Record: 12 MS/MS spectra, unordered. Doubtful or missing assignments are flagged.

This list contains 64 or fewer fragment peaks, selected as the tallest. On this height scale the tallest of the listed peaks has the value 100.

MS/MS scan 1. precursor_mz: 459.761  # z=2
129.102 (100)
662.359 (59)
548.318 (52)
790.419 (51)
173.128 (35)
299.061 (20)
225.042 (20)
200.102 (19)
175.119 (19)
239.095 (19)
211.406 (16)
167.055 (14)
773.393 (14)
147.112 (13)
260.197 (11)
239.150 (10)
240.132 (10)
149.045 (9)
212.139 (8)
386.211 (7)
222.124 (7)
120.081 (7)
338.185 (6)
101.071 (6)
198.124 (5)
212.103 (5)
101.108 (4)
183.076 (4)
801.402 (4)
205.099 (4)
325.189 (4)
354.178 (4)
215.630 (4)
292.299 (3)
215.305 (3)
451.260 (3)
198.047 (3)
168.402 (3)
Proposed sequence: KQNPIYR
Estimated confidence: confident
Mods: none
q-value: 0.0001
Protein: PTS system mannose-specific EIIBCA component (manP, O31645)
Position in protein: 119-125
Precursor neutral mass: 917.507 Da
Fragment ions:
  101.071 imm(Q)
  101.108 a1
  175.119 y1
  239.150 b2-H2O
  240.132 b2-NH3
  325.189 int NPI
  338.185 y2
  354.178 b3-NH3
  451.260 y3
  548.318 y4
  662.359 y5
  773.393 y6-NH3
  790.419 y6

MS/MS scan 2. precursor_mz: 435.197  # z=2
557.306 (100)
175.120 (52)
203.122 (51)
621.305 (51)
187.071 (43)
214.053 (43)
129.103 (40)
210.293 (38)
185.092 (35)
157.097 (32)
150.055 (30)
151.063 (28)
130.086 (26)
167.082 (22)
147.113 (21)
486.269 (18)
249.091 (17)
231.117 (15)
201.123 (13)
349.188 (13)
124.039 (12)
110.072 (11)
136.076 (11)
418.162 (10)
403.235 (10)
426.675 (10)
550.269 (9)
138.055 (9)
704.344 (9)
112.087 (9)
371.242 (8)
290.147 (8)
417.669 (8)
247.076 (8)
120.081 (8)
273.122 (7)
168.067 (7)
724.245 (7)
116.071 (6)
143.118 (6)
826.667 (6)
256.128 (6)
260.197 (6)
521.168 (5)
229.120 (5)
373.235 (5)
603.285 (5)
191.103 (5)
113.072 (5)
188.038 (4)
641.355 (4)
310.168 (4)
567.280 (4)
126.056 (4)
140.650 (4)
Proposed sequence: TM[Oxidation]AM[Oxidation]LDR
Estimated confidence: confident
Mods: oxidation on M2 and oxidation on M4
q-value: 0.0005
Protein: Protein translocase subunit SecA (secA, P28366)
Position in protein: 554-560
Precursor neutral mass: 868.379 Da
Fragment ions:
  112.087 imm(R-NH3)
  175.120 y1
  185.092 b2-CH4SO
  249.091 b2
  256.128 b3-CH4SO
  273.122 y2-NH3
  290.147 y2
  403.235 y3
  486.269 y4-CH4SO
  550.269 y4
  557.306 y5-CH4SO
  621.305 y5
  704.344 y6-CH4SO

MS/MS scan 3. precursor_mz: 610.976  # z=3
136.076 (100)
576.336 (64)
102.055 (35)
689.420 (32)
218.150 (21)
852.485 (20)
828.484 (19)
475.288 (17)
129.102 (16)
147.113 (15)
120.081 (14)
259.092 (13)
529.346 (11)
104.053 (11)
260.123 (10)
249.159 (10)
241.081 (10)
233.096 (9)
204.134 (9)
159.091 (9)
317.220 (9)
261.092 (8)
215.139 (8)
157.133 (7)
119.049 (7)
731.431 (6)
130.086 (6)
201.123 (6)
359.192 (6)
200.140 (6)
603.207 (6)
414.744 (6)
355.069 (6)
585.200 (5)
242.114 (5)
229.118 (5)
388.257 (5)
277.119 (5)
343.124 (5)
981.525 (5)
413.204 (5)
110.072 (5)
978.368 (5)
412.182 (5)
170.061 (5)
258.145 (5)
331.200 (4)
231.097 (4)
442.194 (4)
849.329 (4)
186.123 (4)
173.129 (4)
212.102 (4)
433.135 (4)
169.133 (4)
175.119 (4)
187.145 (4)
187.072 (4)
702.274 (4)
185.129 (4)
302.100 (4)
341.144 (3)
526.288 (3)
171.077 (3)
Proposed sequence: WEEGGETLTPSLDLVGK
Estimated confidence: fairly confident
Mods: none
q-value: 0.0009
Protein: Alkyl hydroperoxide reductase C (ahpC, P80239)
Position in protein: 170-186
Precursor neutral mass: 1829.906 Da
Fragment ions:
  102.055 imm(E)
  129.102 y1-H2O
  130.086 y1-NH3
  147.113 y1
  159.091 imm(W)
  186.123 y2-H2O
  204.134 y2
  414.744 y8²⁺
  731.431 y7
  828.484 y8

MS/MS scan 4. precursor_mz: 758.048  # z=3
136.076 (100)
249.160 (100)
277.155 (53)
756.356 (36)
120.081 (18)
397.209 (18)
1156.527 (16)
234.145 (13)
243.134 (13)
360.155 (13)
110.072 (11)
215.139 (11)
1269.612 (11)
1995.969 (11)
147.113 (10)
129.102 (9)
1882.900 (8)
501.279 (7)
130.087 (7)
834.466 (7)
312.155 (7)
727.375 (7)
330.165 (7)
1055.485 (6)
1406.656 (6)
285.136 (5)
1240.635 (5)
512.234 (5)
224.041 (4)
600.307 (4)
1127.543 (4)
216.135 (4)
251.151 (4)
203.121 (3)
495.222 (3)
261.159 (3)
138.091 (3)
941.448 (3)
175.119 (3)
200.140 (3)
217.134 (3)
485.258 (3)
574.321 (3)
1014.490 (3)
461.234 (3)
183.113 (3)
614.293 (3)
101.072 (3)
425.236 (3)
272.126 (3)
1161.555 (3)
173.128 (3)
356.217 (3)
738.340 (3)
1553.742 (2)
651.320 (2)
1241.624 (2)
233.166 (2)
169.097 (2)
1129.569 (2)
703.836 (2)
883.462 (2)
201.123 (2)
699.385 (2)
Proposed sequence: LYIESIFHLTNGQPFDYSK
Estimated confidence: confident
Mods: none
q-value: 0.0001
Protein: Uncharacterized HTH-type transcriptional regulator YydK (yydK, Q45591)
Position in protein: 199-217
Precursor neutral mass: 2271.122 Da
Fragment ions:
  101.072 imm(Q)
  110.072 imm(H)
  120.081 imm(F)
  129.102 y1-H2O
  130.087 y1-NH3
  136.076 imm(Y)
  147.113 y1
  173.128 int SI-CO
  183.113 int SI-H2O
  201.123 int SI
  215.139 int LT
  216.135 y2-H2O
  233.166 int IF-CO
  234.145 y2
  243.134 int IE
  249.160 a2
  251.151 int HL
  261.159 int IF
  277.155 b2
  285.136 int FH
  312.155 int IES-H2O
  330.165 int IES
  360.155 int PFD
  397.209 y3
  512.234 y4
  703.836 y12²⁺
  738.340 y6-H2O
  756.356 y6
  941.448 y8
  1055.485 y9
  1156.527 y10
  1269.612 y11
  1406.656 y12
  1553.742 y13
  1882.900 y16
  1995.969 y17

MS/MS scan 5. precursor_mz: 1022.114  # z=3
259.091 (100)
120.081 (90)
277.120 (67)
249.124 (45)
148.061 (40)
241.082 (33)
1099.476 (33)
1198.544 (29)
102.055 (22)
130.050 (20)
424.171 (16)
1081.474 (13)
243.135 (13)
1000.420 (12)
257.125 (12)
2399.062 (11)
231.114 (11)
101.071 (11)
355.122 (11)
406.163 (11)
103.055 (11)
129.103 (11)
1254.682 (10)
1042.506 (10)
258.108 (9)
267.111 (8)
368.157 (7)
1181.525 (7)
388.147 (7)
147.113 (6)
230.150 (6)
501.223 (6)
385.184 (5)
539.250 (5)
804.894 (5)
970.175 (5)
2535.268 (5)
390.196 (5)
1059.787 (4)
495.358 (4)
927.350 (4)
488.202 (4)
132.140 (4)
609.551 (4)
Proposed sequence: EHYGLDNNGVVQQQAEETQEELEFEE
Estimated confidence: fairly confident
Mods: none
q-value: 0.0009
Protein: Protein RecA (recA, P16971)
Position in protein: 323-348
Precursor neutral mass: 3063.320 Da
Fragment ions:
  101.071 imm(Q)
  102.055 a1
  120.081 imm(F)
  130.050 y1-H2O
  148.061 y1
  243.135 int EL
  249.124 int EF-CO
  257.125 int QQ
  258.108 int QE
  259.091 y2-H2O
  267.111 b2
  277.120 int EF
  385.184 int QQQ
  406.163 y3-H2O
  424.171 y3
  488.202 int EETQ
  501.223 int EELE
  1000.420 b9
  1081.474 b10-H2O
  1099.476 b10
  1181.525 b11-NH3
  1198.544 b11
  2399.062 b21

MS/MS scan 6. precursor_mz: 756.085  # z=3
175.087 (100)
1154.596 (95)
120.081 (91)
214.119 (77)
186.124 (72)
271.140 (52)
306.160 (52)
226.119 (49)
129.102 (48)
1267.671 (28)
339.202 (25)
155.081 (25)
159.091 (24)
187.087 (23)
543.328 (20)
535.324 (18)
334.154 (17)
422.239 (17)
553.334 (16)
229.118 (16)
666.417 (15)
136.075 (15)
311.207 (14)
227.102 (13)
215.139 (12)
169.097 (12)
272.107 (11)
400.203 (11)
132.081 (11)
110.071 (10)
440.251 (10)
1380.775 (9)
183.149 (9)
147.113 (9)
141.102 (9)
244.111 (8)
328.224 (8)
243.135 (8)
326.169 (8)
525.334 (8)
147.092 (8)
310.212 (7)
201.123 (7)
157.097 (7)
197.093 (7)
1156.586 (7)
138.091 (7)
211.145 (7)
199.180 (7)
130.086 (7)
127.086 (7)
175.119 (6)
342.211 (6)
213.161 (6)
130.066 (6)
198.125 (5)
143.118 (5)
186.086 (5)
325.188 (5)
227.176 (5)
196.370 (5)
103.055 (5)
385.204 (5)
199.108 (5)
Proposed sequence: FWPGALTLILPC[+71.0371]KPDALSPR
Estimated confidence: fairly confident
Protein: Threonylcarbamoyl-AMP synthase (ywlC, P39153)
Position in protein: 97-116
Precursor neutral mass: 2265.233 Da
Fragment ions:
  120.081 imm(F)
  159.091 imm(W)
  175.119 y1
  226.119 int PGA
  306.160 a2
  310.212 int LTL-H2O
  328.224 int LTL
  334.154 b2
  339.202 int PGAL
  400.203 int PC[+71.0371]K
  440.251 int PGALT
  543.328 y5
  553.334 int PGALTL
  1154.596 y10
  1267.671 y11
  1380.775 y12

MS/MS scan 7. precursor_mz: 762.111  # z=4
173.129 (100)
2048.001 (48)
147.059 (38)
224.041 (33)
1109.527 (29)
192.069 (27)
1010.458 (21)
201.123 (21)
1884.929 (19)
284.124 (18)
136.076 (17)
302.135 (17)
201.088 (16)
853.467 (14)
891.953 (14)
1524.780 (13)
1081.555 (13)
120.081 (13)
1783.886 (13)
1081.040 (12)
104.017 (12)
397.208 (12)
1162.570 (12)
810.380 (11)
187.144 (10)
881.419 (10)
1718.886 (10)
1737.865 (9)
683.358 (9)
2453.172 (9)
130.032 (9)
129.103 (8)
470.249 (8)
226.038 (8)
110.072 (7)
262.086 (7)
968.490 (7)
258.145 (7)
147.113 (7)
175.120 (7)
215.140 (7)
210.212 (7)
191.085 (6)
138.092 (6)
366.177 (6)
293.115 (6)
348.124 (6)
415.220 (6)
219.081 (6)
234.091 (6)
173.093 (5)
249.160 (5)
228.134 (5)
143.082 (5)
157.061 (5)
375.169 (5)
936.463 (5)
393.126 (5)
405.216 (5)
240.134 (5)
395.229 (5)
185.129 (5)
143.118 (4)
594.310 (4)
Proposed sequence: SIC[+71.0371]SMEYIYFSRPDSNIDGINVHSAR
Estimated confidence: fairly confident
Protein: Amidophosphoribosyltransferase (purF, P00497)
Position in protein: 245-270
Precursor neutral mass: 3044.415 Da
Fragment ions:
  110.072 imm(H)
  120.081 imm(F)
  136.076 imm(Y)
  173.129 a2
  175.120 y1
  191.085 int SM-CO
  201.123 b2
  219.081 int SM
  228.134 int NI
  234.091 int C[+71.0371]S-CO
  262.086 int C[+71.0371]S
  293.115 int EY
  348.124 int SME
  375.169 b3
  393.126 int C[+71.0371]SM
  470.249 y4
  683.358 y6
  853.467 y8
  968.490 y9
  1081.040 y19²⁺
  1081.555 y10
  1162.570 y20²⁺
  1737.865 y16
  1884.929 y17
  2048.001 y18
  2453.172 y21

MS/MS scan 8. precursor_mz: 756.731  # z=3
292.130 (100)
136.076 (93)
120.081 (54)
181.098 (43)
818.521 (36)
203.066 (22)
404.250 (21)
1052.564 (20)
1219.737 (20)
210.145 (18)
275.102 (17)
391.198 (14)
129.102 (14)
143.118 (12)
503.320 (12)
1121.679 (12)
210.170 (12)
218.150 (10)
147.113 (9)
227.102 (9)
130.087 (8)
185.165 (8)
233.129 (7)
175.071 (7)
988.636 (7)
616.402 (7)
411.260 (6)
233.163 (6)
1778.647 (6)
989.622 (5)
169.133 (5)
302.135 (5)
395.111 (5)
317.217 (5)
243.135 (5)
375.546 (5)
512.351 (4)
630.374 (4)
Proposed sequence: SDVPVGSFLSGGIDSSFIVSVAK
Estimated confidence: fairly confident
Mods: none
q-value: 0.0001
Protein: Asparagine synthetase [glutamine-hydrolyzing] 1 (asnB, P54420)
Position in protein: 255-277
Precursor neutral mass: 2267.171 Da
Fragment ions:
  120.081 imm(F)
  129.102 y1-H2O
  130.087 y1-NH3
  147.113 y1
  175.071 a2
  203.066 b2
  218.150 y2
  292.130 int GSF
  302.135 b3
  317.217 y3
  391.198 int VGSF
  404.250 y4
  503.320 y5
  616.402 y6
  1052.564 y10

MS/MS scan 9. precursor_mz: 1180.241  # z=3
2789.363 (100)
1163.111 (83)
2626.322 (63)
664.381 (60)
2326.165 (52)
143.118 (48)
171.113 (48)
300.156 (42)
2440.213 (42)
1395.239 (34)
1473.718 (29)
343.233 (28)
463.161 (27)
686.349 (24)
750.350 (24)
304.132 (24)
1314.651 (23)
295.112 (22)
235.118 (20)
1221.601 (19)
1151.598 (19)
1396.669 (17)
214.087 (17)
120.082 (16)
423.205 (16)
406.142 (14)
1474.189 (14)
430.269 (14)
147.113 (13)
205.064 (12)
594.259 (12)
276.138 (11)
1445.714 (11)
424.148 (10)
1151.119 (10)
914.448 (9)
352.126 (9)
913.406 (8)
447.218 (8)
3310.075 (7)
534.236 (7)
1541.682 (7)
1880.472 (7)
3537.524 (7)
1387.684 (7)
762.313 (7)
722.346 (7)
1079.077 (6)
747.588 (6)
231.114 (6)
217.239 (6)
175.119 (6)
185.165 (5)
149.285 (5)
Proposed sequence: GLEFM[Oxidation]GVYWDPALNNVRGEEAFISYPHSPVK
Estimated confidence: fairly confident
Mods: oxidation on M5
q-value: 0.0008
Protein: Acetate kinase (ackA, P37877)
Position in protein: 344-374
Precursor neutral mass: 3537.701 Da
Fragment ions:
  120.082 imm(F)
  143.118 a2
  147.113 y1
  171.113 b2
  205.064 int M[Oxidation]G
  235.118 int PH
  295.112 int FM[Oxidation]
  300.156 b3
  304.132 int M[Oxidation]GV
  343.233 y3
  430.269 y4
  447.218 b4
  594.259 b5
  664.381 y6
  686.349 b7-CH4SO
  750.350 b7
  913.406 b8
  1079.077 y19²⁺
  1163.111 y21²⁺
  2440.213 y22
  2626.322 y23
  2789.363 y24

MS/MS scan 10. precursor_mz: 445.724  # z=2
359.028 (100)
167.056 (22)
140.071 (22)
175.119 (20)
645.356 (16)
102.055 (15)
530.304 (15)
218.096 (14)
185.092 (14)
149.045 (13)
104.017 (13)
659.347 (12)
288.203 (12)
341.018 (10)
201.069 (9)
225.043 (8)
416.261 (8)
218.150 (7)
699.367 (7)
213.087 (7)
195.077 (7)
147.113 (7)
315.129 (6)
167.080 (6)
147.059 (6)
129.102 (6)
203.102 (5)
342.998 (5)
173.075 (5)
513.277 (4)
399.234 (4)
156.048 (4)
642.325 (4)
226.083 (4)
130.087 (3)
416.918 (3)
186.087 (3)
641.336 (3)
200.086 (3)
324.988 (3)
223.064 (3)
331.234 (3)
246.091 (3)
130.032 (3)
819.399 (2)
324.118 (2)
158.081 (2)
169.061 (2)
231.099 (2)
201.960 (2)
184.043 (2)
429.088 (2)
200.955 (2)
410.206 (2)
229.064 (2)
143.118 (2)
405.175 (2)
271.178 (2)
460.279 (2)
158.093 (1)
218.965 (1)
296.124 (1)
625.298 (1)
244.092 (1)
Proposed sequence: AC[+71.0371]GQEIAK
Estimated confidence: fairly confident
Next best: ETENQLR isolated at M+1 [doubtful]
Another sequence also explains some of the peaks.
Precursor neutral mass: 889.433 Da
Fragment ions under the best match:
  102.055 imm(E)
  129.102 y1-H2O
  130.087 y1-NH3
  147.113 y1
  218.096 a2
  218.150 y2
  246.091 b2
  331.234 y3
  410.206 y7²⁺
  460.279 y4
  645.356 y6
  819.399 y7

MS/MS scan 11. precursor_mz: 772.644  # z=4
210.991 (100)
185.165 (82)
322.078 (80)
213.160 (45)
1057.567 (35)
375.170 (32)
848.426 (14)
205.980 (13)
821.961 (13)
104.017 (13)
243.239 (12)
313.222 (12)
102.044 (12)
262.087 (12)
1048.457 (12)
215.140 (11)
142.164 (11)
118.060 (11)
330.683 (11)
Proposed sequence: VLAGLTLLDTEQGNTGM[Oxidation]PIVAEHVDGHQR
Estimated confidence: tentative
Precursor neutral mass: 3086.547 Da
Fragment ions:
  185.165 a2
  213.160 b2
  848.426 y7

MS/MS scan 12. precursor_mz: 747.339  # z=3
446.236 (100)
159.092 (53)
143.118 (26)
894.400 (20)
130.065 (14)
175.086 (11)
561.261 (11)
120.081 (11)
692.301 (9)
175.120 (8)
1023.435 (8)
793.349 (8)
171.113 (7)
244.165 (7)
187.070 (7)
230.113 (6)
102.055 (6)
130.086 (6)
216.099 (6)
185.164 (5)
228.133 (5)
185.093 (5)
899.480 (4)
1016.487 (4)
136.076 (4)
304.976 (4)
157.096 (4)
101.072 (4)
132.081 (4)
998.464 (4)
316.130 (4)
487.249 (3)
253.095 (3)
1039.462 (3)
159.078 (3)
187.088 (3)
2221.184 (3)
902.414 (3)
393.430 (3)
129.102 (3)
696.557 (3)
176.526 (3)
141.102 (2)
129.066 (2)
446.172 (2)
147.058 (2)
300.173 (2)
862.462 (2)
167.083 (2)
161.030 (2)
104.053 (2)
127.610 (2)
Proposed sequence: GLGEM[Oxidation]NATQLWETTMDPSSR
Estimated confidence: leaning
Next best: GLGEMNATQLW[Oxidation]ETTMDPSSR [doubtful]
The doubt is over which residue is modified.
Protein: DNA gyrase subunit B (gyrB, P05652)
Position in protein: 575-594
Precursor neutral mass: 2238.995 Da
Fragment ions under the best match:
  101.072 imm(Q)
  102.055 imm(E)
  104.053 imm(M)
  143.118 a2
  157.096 int PS-CO
  159.092 imm(W)
  167.083 int PS-H2O
  171.113 b2
  175.120 y1
  185.093 int PS
  187.070 int GE
  228.133 b3
  230.113 int TQ
  316.130 int WE
  446.236 y4
  561.261 y5
  692.301 y6
  793.349 y7
  894.400 y8
  1023.435 y9

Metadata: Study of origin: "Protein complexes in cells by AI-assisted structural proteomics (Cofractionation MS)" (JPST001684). The sample material stems from Bacillus subtilis subsp. subtilis str. 168. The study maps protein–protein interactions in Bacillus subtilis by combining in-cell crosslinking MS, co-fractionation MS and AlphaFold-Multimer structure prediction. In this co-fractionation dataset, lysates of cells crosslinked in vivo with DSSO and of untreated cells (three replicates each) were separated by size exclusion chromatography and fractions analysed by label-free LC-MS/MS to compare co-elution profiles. Enzymatic digestion was performed using trypsin. MS instrument: Q Exactive.